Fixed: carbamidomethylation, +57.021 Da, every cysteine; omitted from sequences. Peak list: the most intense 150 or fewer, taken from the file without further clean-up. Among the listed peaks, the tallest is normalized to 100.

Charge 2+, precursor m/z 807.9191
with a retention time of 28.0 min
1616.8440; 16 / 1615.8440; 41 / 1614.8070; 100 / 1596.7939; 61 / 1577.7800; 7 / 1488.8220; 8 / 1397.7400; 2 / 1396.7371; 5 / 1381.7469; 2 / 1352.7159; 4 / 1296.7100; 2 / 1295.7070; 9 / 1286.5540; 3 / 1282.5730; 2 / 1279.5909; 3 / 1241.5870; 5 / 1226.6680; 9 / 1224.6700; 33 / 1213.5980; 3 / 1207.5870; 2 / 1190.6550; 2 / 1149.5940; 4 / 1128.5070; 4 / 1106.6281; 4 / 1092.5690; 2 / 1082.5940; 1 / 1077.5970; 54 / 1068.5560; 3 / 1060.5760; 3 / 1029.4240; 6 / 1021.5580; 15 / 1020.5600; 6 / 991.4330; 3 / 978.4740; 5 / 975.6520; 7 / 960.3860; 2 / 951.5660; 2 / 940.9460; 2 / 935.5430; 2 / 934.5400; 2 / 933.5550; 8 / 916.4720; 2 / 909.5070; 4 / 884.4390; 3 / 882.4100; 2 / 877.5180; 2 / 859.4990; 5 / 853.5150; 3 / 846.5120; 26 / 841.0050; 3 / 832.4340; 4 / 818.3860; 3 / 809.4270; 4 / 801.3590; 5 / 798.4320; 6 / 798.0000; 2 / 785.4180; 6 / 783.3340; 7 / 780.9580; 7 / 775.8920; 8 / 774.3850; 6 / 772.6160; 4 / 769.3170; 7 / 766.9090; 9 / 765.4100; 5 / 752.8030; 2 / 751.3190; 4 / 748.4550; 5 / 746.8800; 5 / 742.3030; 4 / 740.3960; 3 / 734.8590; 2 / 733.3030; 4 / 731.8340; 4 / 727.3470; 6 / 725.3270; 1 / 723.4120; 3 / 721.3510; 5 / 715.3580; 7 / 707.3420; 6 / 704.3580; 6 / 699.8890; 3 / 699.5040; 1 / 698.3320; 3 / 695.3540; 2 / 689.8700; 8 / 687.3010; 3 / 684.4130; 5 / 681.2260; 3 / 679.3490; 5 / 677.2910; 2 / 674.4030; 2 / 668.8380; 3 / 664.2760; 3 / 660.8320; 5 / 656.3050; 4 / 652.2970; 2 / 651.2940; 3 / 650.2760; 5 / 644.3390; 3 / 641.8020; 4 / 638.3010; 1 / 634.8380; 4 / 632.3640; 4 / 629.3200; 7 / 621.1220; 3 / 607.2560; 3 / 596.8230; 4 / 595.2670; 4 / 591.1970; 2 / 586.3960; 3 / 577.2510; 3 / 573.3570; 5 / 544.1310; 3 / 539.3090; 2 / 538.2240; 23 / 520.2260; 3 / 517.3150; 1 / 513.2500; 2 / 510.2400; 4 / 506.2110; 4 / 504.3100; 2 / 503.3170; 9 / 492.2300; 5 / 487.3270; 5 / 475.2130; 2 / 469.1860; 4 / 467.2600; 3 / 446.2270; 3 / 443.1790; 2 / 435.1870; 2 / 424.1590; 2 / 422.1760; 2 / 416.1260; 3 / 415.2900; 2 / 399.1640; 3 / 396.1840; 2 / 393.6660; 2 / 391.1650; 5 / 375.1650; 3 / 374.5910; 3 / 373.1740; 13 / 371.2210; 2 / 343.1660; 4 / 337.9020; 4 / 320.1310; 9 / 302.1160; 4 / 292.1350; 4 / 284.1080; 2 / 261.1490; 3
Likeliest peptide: M[Oxidation]ATAFGSSPYVIVQK (0.99)
Formula: C73H115N17O22S; Cleavages seen: 10 of 14; Residues whose order the peaks leave open: M1-A2, P9-Y10, V13-K15
Interpreted peaks: 487.3270: y4+, 586.3960: y5+, 846.5120: y7+, 933.5550: y8+, 1020.5600: y9+, 1077.5970: y10+, 539.3090: y10++, 1224.6700: y11+, 1295.7070: y12+, 1396.7371: y13+, 320.1310: b3+, 391.1650: b4+, 538.2240: b5+, 595.2670: b6+, 769.3170: b8+, 1029.4240: b10+, 1128.5070: b11+, 1241.5870: b12+, 1060.5760: y10-NH3+, 689.8700: y13-H2O++, 302.1160: b3-H2O+, 520.2260: b5-H2O+, 577.2510: b6-H2O+, 664.2760: b7-H2O+, 751.3190: b8-H2O+, 292.1350: a3+, 510.2400: a5+, 1213.5980: a12+, 435.1870: int(SSPY), 1296.7100: y12+ 13C, 1397.7400: y13+ 13C

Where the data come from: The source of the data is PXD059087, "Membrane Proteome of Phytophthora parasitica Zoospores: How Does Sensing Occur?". organism=Phytophthora nicotianae. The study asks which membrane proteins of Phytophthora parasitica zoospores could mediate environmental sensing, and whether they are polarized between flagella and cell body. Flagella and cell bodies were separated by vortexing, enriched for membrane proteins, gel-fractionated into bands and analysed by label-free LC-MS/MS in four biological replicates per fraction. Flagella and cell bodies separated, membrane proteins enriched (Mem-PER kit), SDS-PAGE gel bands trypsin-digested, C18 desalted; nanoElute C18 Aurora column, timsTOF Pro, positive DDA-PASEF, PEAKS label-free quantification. Sample details: material: zoospore cell body membrane fraction; time: zoospore stage; medium: V8 liquid medium, then 2% water agar for 7 days, zoospores released in water; extract: membrane-enriched (Mem-PER), SDS-PAGE gel band in-gel tryptic digest. Proteolysis: trypsin. Spectra were acquired on timsTOF Pro.